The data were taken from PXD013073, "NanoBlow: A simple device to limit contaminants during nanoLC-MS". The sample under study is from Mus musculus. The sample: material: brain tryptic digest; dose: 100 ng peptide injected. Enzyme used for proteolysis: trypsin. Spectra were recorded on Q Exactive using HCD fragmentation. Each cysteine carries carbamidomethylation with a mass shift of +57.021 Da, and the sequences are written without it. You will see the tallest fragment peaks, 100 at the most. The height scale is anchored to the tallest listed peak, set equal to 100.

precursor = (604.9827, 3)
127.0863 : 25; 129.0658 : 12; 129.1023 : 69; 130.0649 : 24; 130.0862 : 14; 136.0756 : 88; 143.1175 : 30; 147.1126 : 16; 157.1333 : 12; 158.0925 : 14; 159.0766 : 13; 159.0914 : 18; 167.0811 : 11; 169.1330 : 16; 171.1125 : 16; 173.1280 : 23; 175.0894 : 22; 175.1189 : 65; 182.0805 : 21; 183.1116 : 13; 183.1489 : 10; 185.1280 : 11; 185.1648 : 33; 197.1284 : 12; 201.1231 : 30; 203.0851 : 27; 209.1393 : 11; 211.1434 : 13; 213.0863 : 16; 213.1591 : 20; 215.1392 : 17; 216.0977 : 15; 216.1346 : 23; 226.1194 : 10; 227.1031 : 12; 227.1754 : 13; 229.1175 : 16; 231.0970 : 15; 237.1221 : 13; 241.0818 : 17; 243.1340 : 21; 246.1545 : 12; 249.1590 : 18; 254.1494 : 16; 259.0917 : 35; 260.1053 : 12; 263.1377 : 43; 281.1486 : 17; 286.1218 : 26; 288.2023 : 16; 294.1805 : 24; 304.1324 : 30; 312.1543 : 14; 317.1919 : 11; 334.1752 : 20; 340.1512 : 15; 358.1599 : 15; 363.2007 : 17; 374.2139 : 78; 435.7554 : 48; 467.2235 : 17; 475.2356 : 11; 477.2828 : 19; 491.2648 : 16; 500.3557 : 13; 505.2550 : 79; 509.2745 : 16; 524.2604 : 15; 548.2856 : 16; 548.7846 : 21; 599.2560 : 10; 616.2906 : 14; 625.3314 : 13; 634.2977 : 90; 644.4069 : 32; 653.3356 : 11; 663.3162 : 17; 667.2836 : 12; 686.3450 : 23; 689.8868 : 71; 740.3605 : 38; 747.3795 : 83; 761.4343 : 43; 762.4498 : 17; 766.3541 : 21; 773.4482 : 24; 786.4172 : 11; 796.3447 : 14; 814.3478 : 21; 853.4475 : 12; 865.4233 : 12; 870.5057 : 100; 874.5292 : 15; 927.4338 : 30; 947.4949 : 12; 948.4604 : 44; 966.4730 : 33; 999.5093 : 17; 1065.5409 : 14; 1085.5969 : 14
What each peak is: 175.1189 is y1, 288.2023 is y2, 500.3557 is y4, 644.4069 is y6, 773.4482 is y7, 870.5057 is y8, 435.7554 is y8^2, 1085.5969 is y10, 689.8868 is y13^2, 203.0851 is b2, 304.1324 is b3, 158.0925 is y1-NH3, 286.1218 is b3-H2O, 175.0894 is a2, 294.1805 is internal PPV, 509.2745 is internal PPVSQ
Proposed sequence: AMTMPPVSQPEGSIVLR
Match confidence: almost certain, 99%
Modifications: none
Molecular formula: C78H133N21O24S2
Intensity explained: 22%
Cleavages seen: 10 of 16
Order taken from the database: A1-M2, P5-V7, S8-Q9, G12-S13, I14-V15
Another precursor seems to contribute: LDTHPAMVTVLEMGAAR (3+, m/z 604.64): 229.1175 is b2, 246.1545 is y2, 317.1919 is y3, 374.2139 is y4, 467.2235 is b4, 505.2550 is y5, 634.2977 is y6, 747.3795 is y7, 766.3541 is b7, 865.4233 is b8, 947.4949 is y9, 966.4730 is b9, 1065.5409 is b10